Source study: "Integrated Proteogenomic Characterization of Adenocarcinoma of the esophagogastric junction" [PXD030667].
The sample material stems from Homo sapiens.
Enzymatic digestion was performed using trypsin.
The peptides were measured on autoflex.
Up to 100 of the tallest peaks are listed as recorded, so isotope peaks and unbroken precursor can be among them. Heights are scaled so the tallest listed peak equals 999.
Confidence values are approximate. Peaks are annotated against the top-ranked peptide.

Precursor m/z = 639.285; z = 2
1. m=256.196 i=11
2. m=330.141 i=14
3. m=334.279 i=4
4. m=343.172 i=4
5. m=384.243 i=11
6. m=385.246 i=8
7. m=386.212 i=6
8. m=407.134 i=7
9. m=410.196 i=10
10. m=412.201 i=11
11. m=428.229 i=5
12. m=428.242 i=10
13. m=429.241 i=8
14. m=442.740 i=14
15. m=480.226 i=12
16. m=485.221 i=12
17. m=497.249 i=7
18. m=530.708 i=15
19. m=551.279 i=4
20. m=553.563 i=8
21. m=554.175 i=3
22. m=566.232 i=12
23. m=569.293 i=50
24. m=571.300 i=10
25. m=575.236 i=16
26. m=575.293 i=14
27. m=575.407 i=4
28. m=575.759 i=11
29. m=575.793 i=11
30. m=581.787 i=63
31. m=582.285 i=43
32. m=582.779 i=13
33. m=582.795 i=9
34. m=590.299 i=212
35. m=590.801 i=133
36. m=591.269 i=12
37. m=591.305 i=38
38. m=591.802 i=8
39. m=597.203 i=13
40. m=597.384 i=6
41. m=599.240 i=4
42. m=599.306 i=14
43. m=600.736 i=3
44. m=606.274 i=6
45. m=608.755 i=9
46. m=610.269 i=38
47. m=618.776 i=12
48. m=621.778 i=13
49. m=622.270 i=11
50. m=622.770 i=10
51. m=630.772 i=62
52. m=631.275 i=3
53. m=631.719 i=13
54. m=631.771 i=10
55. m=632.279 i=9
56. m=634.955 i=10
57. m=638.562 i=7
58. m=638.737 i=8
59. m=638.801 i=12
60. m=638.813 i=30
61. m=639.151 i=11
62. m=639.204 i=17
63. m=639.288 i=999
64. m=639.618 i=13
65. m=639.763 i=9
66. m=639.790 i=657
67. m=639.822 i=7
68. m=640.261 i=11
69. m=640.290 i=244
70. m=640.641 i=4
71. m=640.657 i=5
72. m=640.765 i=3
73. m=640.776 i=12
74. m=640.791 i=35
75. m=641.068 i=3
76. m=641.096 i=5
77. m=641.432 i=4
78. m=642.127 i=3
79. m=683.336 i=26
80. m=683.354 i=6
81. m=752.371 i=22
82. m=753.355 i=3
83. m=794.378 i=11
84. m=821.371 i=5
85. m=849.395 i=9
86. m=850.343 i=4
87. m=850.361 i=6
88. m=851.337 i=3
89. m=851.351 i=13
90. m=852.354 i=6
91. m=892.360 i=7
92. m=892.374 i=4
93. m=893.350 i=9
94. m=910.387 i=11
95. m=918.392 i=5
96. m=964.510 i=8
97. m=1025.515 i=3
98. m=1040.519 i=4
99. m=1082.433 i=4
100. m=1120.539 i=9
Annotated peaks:
m/z 386.212: y4
m/z 683.354: y7 +PAE
m/z 850.343: y8 +S(+79.97)
m/z 428.242: b3 +RRD
m/z 892.374: b7
m/z 752.371: y8-H3PO4
m/z 497.249: b4-H3PO4
m/z 794.378: b7-H3PO4
m/z 590.299: p-H3PO4++
m/z 630.772: p-NH3++
m/z 590.801: p-H3PO4++ iso1
m/z 591.305: p-H3PO4++ iso2
m/z 591.802: p-H3PO4++ iso3
m/z 631.275: p-NH3++ iso1
Plausible peptides:
- RRDS(+79.97)PAEGGPR: 0.90
Molecular formula: C47H81N20O20P; Calculated monoisotopic mass: 1276.5674 Da; Intensity explained: 16%; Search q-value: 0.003; Protein match: Putative E3 ubiquitin-protein ligase UNKL (UNKL, Q9H9P5); Protein positions: 341-351; Taxon: Homo sapiens; Measured neutral mass: 1276.555 Da; Residues whose order the peaks leave open: R1-D3, P5-E7, G8-R11